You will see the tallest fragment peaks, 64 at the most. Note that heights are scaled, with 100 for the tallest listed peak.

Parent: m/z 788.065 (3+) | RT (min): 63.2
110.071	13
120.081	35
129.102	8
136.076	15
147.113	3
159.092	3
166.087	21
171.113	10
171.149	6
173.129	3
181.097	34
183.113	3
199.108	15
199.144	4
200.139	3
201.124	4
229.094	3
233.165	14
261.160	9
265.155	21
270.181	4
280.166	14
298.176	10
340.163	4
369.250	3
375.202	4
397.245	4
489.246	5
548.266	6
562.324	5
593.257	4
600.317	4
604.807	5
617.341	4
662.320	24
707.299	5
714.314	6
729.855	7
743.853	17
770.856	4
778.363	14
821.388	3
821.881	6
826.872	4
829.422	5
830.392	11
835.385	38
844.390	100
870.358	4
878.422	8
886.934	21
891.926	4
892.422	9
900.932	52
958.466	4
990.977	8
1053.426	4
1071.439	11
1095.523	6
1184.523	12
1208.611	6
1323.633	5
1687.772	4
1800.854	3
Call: LFNNKPDEHLDYSNIPTVVF
Confidence: very high, 99%
PTMs: none | Calculated mass: 2361.1641 Da | Cleavage: one end was not made by the enzyme
Interpreted peaks: 166.087 (y1), 265.155 (y2), 562.324 (y5), 261.160 (b2), 375.202 (b3), 489.246 (b4), 617.341 (b5), 829.422 (b7), 958.466 (b8), 1095.523 (b9), 548.266 (b9++), 1208.611 (b10), 604.807 (b10++), 1323.633 (b11), 662.320 (b11++), 743.853 (b12++), 1687.772 (b14), 844.390 (b14++), 1800.854 (b15), 900.932 (b15++), 600.317 (b5-NH3), 778.363 (b13-H2O++), 835.385 (b14-H2O++), 891.926 (b15-H2O++), 892.422 (b15-NH3++), 990.977 (b17-H2O++), 233.165 (a2), 171.113 (int(PT-CO)), 171.149 (int(VV-CO)), 173.129 (int(TV-CO)), 181.097 (int(PT-H2O)), 183.113 (int(TV-H2O)), 199.108 (int(PT)), 199.144 (int(VV)), 201.124 (int(TV)), 229.094 (int(NN)), 280.166 (int(PTV-H2O)), 298.176 (int(PTV)), 397.245 (int(PTVV)), 707.299 (int(PDEHLD)), 110.071 (H immonium), 120.081 (F immonium), 136.076 (Y immonium)

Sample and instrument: The protease here was trypsin. Tandem mass spectra were obtained by HCD.